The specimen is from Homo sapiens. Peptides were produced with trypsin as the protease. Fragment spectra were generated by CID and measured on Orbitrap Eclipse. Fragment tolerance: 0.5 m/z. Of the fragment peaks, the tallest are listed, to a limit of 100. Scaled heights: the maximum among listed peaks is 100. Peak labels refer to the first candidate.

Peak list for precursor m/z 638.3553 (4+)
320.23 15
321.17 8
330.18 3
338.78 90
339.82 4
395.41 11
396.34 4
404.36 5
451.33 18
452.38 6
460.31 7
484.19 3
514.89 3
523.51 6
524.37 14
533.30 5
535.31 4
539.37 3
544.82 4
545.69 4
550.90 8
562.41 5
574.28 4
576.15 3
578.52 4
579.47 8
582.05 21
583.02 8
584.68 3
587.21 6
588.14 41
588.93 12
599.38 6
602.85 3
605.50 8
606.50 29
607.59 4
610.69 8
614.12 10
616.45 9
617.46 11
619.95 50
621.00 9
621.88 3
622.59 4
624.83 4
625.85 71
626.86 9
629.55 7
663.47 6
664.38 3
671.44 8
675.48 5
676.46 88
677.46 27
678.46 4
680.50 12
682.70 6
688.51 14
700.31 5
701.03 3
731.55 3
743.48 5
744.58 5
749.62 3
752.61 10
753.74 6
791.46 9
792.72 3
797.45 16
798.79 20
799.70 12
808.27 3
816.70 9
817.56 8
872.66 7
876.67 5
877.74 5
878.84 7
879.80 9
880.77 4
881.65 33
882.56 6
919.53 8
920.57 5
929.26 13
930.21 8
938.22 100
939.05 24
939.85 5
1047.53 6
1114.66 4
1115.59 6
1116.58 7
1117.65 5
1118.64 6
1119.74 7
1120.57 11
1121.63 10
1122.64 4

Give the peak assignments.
{"451.33": "y1 +K[TMTpro]", "579.47": "y2 +Q", "676.46": "y3 +P", "338.78": "y3^2+", "395.41": "y4^2+ +L", "688.51": "y9^2+", "752.61": "y10^2+ +Q", "816.70": "y11^2+ +Q", "404.36": "b1 +[TMTpro]-V", "535.31": "b2 +M", "663.47": "b3 +Q", "791.46": "b4 +Q", "919.53": "b5 +Q", "1047.53": "b6 +Q", "881.65": "b12^2+", "938.22": "b13^2+ +L", "680.50": "b9-H2O^2+", "929.26": "b13-H2O^2+", "452.38": "y1 isotope", "677.46": "y3 isotope", "920.57": "b5 isotope"}

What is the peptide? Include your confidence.
[TMTpro]-VMQQQQQTTQQQLPQK[TMTpro], probability 99%

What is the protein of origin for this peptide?
Splicing factor 3A subunit 1 (SF3A1, Q15459), residues 116 to 131.

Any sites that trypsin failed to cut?
Count: 0.

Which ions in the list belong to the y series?
y1, y2, y3, y4, y9, y10 and y11.

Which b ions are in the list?
b1, b2, b3, b4, b5, b6, b12 and b13.